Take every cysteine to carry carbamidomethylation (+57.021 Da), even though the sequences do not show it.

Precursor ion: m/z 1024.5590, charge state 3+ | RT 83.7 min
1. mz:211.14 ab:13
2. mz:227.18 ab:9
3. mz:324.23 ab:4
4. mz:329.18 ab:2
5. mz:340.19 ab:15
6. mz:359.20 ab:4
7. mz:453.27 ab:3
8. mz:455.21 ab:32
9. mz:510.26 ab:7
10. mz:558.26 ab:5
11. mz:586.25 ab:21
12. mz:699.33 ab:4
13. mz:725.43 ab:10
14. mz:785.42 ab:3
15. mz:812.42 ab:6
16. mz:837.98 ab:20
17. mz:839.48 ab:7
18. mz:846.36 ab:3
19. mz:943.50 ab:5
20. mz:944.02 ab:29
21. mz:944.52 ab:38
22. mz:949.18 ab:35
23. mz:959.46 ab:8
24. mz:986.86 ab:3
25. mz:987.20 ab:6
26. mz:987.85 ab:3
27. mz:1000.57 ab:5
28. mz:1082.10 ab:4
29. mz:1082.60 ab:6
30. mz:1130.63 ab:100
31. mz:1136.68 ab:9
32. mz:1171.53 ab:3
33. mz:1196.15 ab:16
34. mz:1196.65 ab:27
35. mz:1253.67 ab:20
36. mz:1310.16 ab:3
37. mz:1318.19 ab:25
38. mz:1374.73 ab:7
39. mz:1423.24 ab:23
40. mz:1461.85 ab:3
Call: ILPIEDMPYLPDGRPIDIALNPLGVPSR (near certain)
Chemical formula: C140H227N35O40S
Mass error: +0.9 ppm
Share of listed intensity explained: 85%
Source protein: DNA-directed RNA polymerase subunit beta (rpoB, P77965)
Species: Synechocystis sp.
Measured neutral mass: 3070.655 Da
Assigned peaks: LP internal = 211.14, b_2 = 227.18, b_3 = 324.23, PIE internal = 340.19, y_3 = 359.20, LPIE internal = 453.27, PIED internal = 455.21, PIEDM internal = 586.25, y_7 = 725.43, b_7 = 812.42, y_16++ = 837.98, y_8 = 839.48, y_18++ = 944.02, y_18++ iso1 = 944.52, y_27+++ = 986.86, y_27+++ iso1 = 987.20, y_19++ = 1000.57, y_20++ = 1082.10, y_20++ iso1 = 1082.60, y_21++ = 1130.63, y_11 = 1136.68, y_22++ = 1196.15, y_22++ iso1 = 1196.65, y_23++ = 1253.67, y_24++ = 1318.19, y_25++ = 1374.73, y_26++ = 1423.24, y_14 = 1461.85

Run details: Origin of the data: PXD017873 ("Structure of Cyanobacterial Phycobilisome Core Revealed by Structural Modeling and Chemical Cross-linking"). Source organism: Synechocystis sp. PCC 6803 substr. GT-S. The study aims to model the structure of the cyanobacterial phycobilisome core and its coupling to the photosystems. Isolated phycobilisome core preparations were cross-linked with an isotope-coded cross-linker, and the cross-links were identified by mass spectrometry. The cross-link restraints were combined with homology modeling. Protease used: trypsin. Which instrument? Q Exactive HF.